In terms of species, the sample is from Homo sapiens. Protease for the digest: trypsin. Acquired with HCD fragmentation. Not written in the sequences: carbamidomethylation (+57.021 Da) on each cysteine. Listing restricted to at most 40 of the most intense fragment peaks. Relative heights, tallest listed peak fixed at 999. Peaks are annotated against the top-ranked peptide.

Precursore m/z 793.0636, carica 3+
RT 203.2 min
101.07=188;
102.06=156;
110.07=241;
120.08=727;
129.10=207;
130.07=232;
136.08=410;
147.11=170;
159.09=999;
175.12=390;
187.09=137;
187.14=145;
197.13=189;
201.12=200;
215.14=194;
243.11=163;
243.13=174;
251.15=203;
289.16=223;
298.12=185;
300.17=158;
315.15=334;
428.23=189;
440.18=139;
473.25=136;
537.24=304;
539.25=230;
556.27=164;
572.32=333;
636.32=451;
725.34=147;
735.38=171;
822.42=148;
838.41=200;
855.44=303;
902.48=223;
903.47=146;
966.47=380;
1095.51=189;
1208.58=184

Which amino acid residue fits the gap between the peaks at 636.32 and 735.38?
Measured gap 99.06 versus residue mass 99.07: a match to valine (V).

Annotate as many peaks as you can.
175.12 -> y1 +R | 289.16 -> y3 +GG | 537.24 -> y5 +TM(+15.99) | 636.32 -> y6 +V | 735.38 -> y7 +V | 822.42 -> y8 +S | 966.47 -> y10 +GS | 1095.51 -> y11 +E | 243.11 -> b2 +QN | 556.27 -> b5 +VDV | 855.44 -> b7 +WL | 473.25 -> y5-CH4SO | 572.32 -> y6-CH4SO | 440.18 -> b4-NH3 | 539.25 -> b5-NH3 | 725.34 -> b6-NH3 | 838.41 -> b7-NH3 | 101.07 -> a1 | 201.12 -> int VT | 215.14 -> int LE-CO | 243.13 -> int LE | 300.17 -> int WL | 315.15 -> int WQ | 102.06 -> immonium E | 159.09 -> immonium W

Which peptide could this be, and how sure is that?
QNVDVWLWQLEGSSVVTM(+15.99)GGR
Assignment confidence: 99%
Not ruled out: none in contention